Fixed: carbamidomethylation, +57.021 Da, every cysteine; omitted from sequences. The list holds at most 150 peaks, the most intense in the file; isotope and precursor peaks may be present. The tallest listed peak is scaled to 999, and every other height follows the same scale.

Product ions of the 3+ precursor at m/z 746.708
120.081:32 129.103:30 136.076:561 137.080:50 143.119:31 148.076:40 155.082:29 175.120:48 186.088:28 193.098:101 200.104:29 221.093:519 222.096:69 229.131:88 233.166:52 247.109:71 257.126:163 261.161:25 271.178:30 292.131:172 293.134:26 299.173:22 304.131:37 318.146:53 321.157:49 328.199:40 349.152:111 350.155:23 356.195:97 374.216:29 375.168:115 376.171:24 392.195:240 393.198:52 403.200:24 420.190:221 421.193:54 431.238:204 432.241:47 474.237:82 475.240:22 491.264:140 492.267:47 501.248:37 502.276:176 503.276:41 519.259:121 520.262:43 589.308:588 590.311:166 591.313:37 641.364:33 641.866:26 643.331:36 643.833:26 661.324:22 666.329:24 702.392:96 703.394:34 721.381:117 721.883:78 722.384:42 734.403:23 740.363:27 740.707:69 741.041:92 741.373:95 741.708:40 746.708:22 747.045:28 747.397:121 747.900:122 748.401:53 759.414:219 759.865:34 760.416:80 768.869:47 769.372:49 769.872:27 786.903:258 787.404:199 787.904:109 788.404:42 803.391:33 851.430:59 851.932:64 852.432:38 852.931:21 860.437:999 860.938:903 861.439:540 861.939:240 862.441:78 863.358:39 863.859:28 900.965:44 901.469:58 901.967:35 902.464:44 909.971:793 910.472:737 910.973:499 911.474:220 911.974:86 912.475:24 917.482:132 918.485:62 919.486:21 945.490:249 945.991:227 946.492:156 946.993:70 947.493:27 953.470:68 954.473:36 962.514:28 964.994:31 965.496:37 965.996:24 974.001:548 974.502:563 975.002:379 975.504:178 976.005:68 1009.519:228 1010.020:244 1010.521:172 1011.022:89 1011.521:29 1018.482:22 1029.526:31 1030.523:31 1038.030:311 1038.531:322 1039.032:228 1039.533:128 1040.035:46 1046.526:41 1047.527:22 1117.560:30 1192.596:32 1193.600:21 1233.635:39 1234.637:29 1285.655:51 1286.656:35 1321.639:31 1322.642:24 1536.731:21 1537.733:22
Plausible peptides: {"YGAGAVFMRPAAEGTGISAGGAAR": "near certain, 99%"}
Modified residues: none | Monoisotopic mass: 2237.1011 Da | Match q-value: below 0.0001 | Observed mass: 2237.102 Da
Peak assignments: Imm-F (120.081) | Imm-Y (136.076) | Imm-Y 13C (137.080) | y1 (175.120) | int(GAG) (186.088) | a2 (193.098) | int(AGA) (200.104) | b2 (221.093) | b2 13C (222.096) | y2-NH3 (229.131) | int(GAGA) (257.126) | b3 (292.131) | b3 13C (293.134) | int(AGAV) (299.173) | a4 (321.157) | b4 (349.152) | b4 13C (350.155) | y4 (374.216) | a5 (392.195) | a5 13C (393.198) | b5 (420.190) | b5 13C (421.193) | y5 (431.238) | y5 13C (432.241) | a6 (491.264) | a6 13C (492.267) | b6-H2O (501.248) | y6 (502.276) | y6 13C (503.276) | b6 (519.259) | b6 13C (520.262) | y7 (589.308) | y7 13C (590.311) | y7 13C2 (591.313) | y15^2 (643.331) | y15^2 13C (643.833) | b13^2 (661.324) | b7 (666.329) | y8 (702.392) | y8 13C (703.394) | y16^2 (721.381) | y16^2 13C (721.883) | y16^2 13C2 (722.384) | b15^2 (740.363) | precursor-H2O^3 (740.707) | precursor-H2O^3 13C (741.041) | precursor-H2O^3 13C2 (741.373) | precursor-H2O^3 13C3 (741.708) | precursor^3 (746.708) | precursor^3 13C (747.045) | y9 (759.414) | b16-H2O^2 (759.865) | y9 13C (760.416) | b16^2 (768.869) | b16^2 13C (769.372) | b16^2 13C2 (769.872) | y17^2 (786.903) | y17^2 13C (787.404) | y17^2 13C2 (787.904) | y17^2 13C3 (788.404) | y18-H2O^2 (851.430) | y18-H2O^2 13C (851.932) | y18-H2O^2 13C2 (852.432) | y18-H2O^2 13C3 (852.931) | y18^2 (860.437) | y18^2 13C (860.938) | y18^2 13C2 (861.439) | y18^2 13C3 (861.939) | y19-H2O^2 (900.965) | y19-H2O^2 13C (901.469) | y19-H2O^2 13C2 (901.967) | y19-H2O^2 13C3 (902.464) | y19^2 (909.971) | y19^2 13C (910.472) | y19^2 13C2 (910.973) | y19^2 13C3 (911.474) | y11 (917.482) | y11 13C (918.485) | y11 13C2 (919.486) | y20^2 (945.490) | y20^2 13C (945.991) | y20^2 13C2 (946.492) | y20^2 13C3 (946.993) | b9 (953.470) | b9 13C (954.473) | y21-H2O^2 (964.994) | y21-H2O^2 13C (965.496) | y21-H2O^2 13C2 (965.996) | y21^2 (974.001) | y21^2 13C (974.502) | y21^2 13C2 (975.002) | y21^2 13C3 (975.504) | y22^2 (1009.519) | y22^2 13C (1010.020) | y22^2 13C2 (1010.521) | y22^2 13C3 (1011.022) | y23-NH3^2 (1029.526) | y23^2 (1038.030) | y23^2 13C (1038.531) | y23^2 13C2 (1039.032) | y23^2 13C3 (1039.533) | y12 (1046.526) | y12 13C (1047.527) | y13 (1117.560) | b12 (1192.596) | b12 13C (1193.600) | y15 (1285.655) | y15 13C (1286.656) | b13 (1321.639) | b13 13C (1322.642) | b16 (1536.731) | b16 13C (1537.733)

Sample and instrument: Sample conditions: organism: mouse cecal microbiota; treatment: 100% U-13C glucose labelling; medium: deoxygenated M9 medium with 0.3 g/L sodium thioglycolate; setting: anaerobic incubation. Proteolysis was carried out with trypsin. Fragmentation: HCD; instrument: Orbitrap Fusion Lumos.